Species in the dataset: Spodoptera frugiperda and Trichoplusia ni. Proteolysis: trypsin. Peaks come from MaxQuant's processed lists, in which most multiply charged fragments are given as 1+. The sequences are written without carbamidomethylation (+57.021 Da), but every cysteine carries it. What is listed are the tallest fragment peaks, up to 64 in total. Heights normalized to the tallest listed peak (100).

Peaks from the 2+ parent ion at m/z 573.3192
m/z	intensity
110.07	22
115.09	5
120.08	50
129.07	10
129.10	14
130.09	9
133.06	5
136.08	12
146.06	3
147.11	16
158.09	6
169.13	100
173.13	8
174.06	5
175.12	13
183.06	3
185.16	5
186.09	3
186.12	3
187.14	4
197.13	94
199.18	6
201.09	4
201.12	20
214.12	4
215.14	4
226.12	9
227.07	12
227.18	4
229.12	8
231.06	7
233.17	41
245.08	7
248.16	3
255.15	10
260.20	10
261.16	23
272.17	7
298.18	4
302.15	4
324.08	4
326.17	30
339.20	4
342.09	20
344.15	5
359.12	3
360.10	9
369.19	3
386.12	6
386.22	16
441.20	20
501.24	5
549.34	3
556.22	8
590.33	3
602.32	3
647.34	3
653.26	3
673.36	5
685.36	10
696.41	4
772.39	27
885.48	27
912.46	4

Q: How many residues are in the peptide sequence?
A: The peptide has 10 residues.

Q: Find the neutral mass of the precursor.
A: It comes to 1144.624 Da, via (m/z − 1.00728) × 2.

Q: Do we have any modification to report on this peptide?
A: None to report.

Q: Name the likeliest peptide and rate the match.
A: FLLSLADNPR, probability 99%

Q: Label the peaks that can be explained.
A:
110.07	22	?
115.09	5	?
120.08	50	F immonium
129.07	10	?
129.10	14	?
130.09	9	?
133.06	5	?
136.08	12	?
146.06	3	?
147.11	16	?
158.09	6	y1-NH3
169.13	100	?
173.13	8	?
174.06	5	?
175.12	13	y1
183.06	3	?
185.16	5	?
186.09	3	?
186.12	3	?
187.14	4	?
197.13	94	?
199.18	6	?
201.09	4	?
201.12	20	?
214.12	4	?
215.14	4	?
226.12	9	?
227.07	12	?
227.18	4	?
229.12	8	?
231.06	7	?
233.17	41	a2
245.08	7	?
248.16	3	?
255.15	10	y2-NH3
260.20	10	?
261.16	23	b2
272.17	7	y2
298.18	4	?
302.15	4	?
324.08	4	?
326.17	30	?
339.20	4	?
342.09	20	?
344.15	5	?
359.12	3	?
360.10	9	?
369.19	3	y3-NH3
386.12	6	?
386.22	16	y3
441.20	20	?
501.24	5	y4
549.34	3	?
556.22	8	?
590.33	3	?
602.32	3	?
647.34	3	?
653.26	3	?
673.36	5	?
685.36	10	y6
696.41	4	?
772.39	27	y7
885.48	27	y8
912.46	4	?

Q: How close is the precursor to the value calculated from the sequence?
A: From the calculated m/z, 573.3193, an error of -0.2 ppm follows.

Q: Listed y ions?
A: y1, y2, y3, y4, y6, y7 and y8.